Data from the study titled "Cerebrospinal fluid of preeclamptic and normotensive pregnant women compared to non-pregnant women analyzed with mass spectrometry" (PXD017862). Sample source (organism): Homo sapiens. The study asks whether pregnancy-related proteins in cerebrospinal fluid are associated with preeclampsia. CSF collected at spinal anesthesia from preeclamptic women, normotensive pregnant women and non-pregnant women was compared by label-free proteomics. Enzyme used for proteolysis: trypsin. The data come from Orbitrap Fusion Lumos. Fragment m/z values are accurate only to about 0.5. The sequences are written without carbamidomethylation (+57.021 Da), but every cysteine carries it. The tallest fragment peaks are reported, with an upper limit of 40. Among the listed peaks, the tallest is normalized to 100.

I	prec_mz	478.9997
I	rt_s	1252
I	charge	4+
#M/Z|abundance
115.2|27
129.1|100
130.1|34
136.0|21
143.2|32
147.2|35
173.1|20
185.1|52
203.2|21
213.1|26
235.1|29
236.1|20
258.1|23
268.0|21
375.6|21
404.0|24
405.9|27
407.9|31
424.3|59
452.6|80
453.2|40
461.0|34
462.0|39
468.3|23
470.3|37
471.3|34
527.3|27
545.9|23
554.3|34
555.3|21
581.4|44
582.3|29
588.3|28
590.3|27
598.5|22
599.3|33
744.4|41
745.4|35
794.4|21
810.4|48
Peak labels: 470.3 y4+; 527.3 y5+; 810.4 y7+; 405.9 y7++; 375.6 b7++; 452.6 b9++; 468.3 b4-NH3+
Sequence: NLKEPPAGPAQPWGGTHR (90%)
Molecular formula: C85H129N27O24
Calculated mass: 1911.9704 Da
Intensity explained: 20%
Bond coverage: 5 of 17
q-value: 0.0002
Neutral mass: 1911.970 Da
Order taken from the database: N1-A7, G8-P9, A10-Q11, P12-W13, G15-R18